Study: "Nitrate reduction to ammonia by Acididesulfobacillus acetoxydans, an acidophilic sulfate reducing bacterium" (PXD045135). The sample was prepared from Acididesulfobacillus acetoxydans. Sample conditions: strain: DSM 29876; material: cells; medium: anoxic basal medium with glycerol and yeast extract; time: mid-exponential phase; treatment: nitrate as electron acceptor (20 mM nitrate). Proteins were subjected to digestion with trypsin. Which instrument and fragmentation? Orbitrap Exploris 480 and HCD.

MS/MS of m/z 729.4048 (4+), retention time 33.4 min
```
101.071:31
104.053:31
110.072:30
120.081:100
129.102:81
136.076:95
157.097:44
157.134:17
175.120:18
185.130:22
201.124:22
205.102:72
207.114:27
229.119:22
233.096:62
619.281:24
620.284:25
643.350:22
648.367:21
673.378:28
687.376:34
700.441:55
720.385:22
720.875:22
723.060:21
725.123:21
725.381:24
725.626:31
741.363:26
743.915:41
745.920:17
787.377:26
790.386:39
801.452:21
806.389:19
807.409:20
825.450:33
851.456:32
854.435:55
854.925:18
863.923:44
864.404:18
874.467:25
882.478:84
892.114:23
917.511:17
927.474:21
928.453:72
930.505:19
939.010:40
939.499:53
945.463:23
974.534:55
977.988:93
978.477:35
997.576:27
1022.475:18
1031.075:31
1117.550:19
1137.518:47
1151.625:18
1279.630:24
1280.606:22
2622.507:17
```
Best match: LGQEGQAGLLALNYLDLSSRDPGKSALK
Estimated confidence: 0.90
Lower-ranked matches: none
Mods: none; Calculated monoisotopic mass: 2913.5560 Da; Mass error: +11.7 ppm; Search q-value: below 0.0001; Stretches of unproven order: L1-G8, D16-D21, P22-K28
Annotated peaks: 700.441 (y7) | 687.376 (y13^2) | 743.915 (y14^2) | 825.450 (y15^2) | 882.478 (y16^2) | 939.010 (y17^2) | 974.534 (y18^2) | 1031.075 (y19^2) | 741.363 (b8) | 854.435 (b9) | 1151.625 (b12) | 129.102 (y1-H2O) | 201.124 (y4-NH3^2) | 930.505 (y17-NH3^2) | 101.071 (imm. Q) | 136.076 (imm. Y)